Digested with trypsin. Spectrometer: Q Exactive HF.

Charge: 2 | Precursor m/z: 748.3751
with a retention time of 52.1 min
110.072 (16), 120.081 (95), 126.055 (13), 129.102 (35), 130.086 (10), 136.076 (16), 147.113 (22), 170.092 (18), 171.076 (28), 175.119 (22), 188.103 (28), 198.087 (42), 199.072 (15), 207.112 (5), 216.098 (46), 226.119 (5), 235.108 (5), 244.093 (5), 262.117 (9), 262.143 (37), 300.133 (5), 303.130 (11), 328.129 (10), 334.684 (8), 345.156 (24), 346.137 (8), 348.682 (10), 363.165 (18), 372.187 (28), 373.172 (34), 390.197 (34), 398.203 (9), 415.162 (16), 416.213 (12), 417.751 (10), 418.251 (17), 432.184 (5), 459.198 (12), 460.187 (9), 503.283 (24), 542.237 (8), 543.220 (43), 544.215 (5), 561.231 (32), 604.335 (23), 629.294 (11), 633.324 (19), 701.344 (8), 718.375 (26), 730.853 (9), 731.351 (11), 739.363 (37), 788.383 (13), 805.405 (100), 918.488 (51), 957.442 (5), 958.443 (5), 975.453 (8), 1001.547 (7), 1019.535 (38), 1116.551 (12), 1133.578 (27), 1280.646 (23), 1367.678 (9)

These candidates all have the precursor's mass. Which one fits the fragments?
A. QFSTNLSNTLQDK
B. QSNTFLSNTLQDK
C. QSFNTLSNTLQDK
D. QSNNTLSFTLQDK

Choice C (QSFNTLSNTLQDK). Matched b and y fragment ions: 11 for A, 11 for B, 14 for C and 8 for D.

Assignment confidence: secure
Peak annotations: {"imm(F)": 120.081, "y(1)-H2O": 129.102, "y(1)-NH3": 130.086, "y(1)": 147.113, "a(2)": 188.103, "b(2)-H2O": 198.087, "b(2)-NH3": 199.072, "int SF-CO": 207.112, "b(2)": 216.098, "int SF": 235.108, "int QD": 244.093, "int FN": 262.117, "y(2)": 262.143, "int SNT": 303.130, "b(3)-H2O": 345.156, "b(3)-NH3": 346.137, "b(3)": 363.165, "y(3)-H2O": 372.187, "y(3)-NH3": 373.172, "y(3)": 390.197, "int NTLS": 416.213, "b(4)-H2O": 459.198, "b(4)-NH3": 460.187, "y(4)": 503.283, "b(5)-NH3": 561.231, "y(5)": 604.335, "y(6)-NH3": 701.344, "y(6)": 718.375, "prec-H2O(2+)": 739.363, "y(7)-NH3": 788.383, "y(7)": 805.405, "y(8)": 918.488, "b(9)-H2O": 975.453, "y(9)": 1019.535, "y(10)-NH3": 1116.551, "y(10)": 1133.578, "y(11)": 1280.646, "y(12)": 1367.678}